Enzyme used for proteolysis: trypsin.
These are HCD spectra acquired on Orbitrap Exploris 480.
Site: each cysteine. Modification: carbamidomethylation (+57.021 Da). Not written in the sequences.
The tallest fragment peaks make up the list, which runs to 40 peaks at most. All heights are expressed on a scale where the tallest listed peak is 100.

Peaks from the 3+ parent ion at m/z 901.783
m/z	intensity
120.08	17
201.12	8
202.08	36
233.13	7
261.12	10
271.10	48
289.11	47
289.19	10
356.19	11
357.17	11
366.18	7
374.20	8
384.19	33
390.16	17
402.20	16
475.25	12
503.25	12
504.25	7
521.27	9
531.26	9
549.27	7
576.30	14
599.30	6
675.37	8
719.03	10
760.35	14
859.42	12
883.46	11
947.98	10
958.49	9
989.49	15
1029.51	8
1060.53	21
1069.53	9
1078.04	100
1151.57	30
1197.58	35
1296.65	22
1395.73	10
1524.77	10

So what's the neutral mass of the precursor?
2702.327 Da, the result of (m/z minus 1.00728) times 3.

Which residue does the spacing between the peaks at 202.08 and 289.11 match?
The separation is 87.03, consistent with serine (S) at residue mass 87.03.

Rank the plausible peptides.
SNSLFPYELQEVVHANAEVTGEAAK
Assignment confidence: 99%

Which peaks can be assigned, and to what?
{"imm(F)": 120.08, "y2-NH3": 201.12, "b2": 202.08, "a3": 261.12, "b3-H2O": 271.10, "b3": 289.11, "y3": 289.19, "int QEV": 357.17, "a4": 374.20, "b4-H2O": 384.19, "int PYE": 390.16, "b4": 402.20, "y5": 475.25, "int PYEL": 503.25, "a5": 521.27, "b5-H2O": 531.26, "b5": 549.27, "y6": 576.30, "y12++": 599.30, "y7": 675.37, "int PYELQE": 760.35, "y17++": 883.46, "y18++": 947.98, "y10": 989.49, "y19++": 1029.51, "y11": 1060.53, "y20-NH3++": 1069.53, "y20++": 1078.04, "y21++": 1151.57, "y12": 1197.58, "y13": 1296.65, "y14": 1395.73, "y15": 1524.77}